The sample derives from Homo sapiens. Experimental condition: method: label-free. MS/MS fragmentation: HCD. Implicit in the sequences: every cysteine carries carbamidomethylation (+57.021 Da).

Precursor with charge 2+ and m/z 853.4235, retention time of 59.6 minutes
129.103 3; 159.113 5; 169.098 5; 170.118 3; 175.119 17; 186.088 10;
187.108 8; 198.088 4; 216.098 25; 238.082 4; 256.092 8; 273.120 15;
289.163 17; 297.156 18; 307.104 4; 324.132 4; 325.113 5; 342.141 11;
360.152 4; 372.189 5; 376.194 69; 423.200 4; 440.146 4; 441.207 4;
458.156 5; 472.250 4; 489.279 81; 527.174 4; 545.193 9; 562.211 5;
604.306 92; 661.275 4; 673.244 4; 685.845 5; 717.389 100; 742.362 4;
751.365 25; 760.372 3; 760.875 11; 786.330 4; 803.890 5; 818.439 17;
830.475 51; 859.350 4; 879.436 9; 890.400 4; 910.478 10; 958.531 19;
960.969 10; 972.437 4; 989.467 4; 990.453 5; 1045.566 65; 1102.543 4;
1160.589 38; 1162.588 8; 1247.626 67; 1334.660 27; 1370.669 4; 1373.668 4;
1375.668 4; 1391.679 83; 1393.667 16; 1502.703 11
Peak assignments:
mz,ion
159.113,a2
169.098,b2-H2O
175.119,y1
186.088,int(QG)
187.108,b2
198.088,int(SQ-H2O)
216.098,int(SQ)
273.120,int(SQG)
289.163,y2
297.156,b3-H2O
360.152,int(SQGS)
372.189,b4
376.194,y3
441.207,b5-H2O
472.250,y4-NH3
489.279,y4
604.306,y5
661.275,b7
717.389,y6
751.365,y14-H2O++
760.372,y14++
803.890,y15++
830.475,y7
859.350,b9-NH3
958.531,y8
972.437,b10-NH3
1045.566,y9
1102.543,b11
1160.589,y10
1247.626,y11
1334.660,y12
1373.668,y13-H2O
1391.679,y13
1502.703,y14-NH3
ID: VSQGSSDSQILDLSNR
Reliability: very strong, 99%
PTMs: none
Formula: C68H116N22O29
Calculated mass: 1704.8279 Da
Share of listed intensity explained: 82%
Organism: Homo sapiens